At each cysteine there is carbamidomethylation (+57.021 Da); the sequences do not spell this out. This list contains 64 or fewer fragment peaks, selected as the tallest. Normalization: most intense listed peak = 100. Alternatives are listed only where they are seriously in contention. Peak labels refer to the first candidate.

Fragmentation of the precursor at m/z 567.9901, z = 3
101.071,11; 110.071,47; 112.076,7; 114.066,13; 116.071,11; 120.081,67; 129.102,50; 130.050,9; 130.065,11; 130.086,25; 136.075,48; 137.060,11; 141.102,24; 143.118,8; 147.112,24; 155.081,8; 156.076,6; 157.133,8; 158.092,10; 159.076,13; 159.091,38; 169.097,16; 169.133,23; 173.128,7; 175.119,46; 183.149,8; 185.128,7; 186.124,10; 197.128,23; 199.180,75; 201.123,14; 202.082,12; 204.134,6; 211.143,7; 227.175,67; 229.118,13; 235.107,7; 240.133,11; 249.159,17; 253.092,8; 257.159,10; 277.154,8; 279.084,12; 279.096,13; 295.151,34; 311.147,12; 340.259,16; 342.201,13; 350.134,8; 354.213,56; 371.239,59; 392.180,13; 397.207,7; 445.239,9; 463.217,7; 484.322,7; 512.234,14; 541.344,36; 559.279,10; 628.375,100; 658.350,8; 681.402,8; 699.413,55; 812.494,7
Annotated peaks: 175.119: y_1 +R; 371.239: y_3 +PV; 186.124: y_3(2+); 484.322: y_4 +I; 541.344: y_5 +G; 628.375: y_6 +S; 699.413: y_7 +A; 812.494: y_8 +L; 227.175: b_2 +LL; 340.259: b_3 +I; 158.092: y_1-NH3; 257.159: y_2-NH3; 354.213: y_3-NH3; 681.402: y_7-H2O; 199.180: a_2; 157.133: internal-LA-CO; 159.076: internal-AS; 169.133: internal-PV-CO; 183.149: internal-IP-CO; 185.128: internal-LA; 197.128: internal-PV; 202.082: internal-SN; 211.143: internal-IP; 249.159: internal-IY-CO; 277.154: internal-IY; 279.096: internal-YD; 350.134: internal-YDA; 392.180: internal-IYD; 463.217: internal-IYDA; 136.075: immonium Y
Top hit: LLIYDASNLASGIPVR, probability 99%
Theoretical neutral mass: 1700.9461 Da
Intensity explained: 58%
Cleavages seen: 9 of 15
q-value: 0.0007
Order not fixed by the main ion series: Y4-N8, P14-V15

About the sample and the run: Sample origin: Rattus norvegicus. Conditions of this sample: method: nanoLC-MS/MS, data-dependent acquisition, label-free. Protease for the digest: trypsin.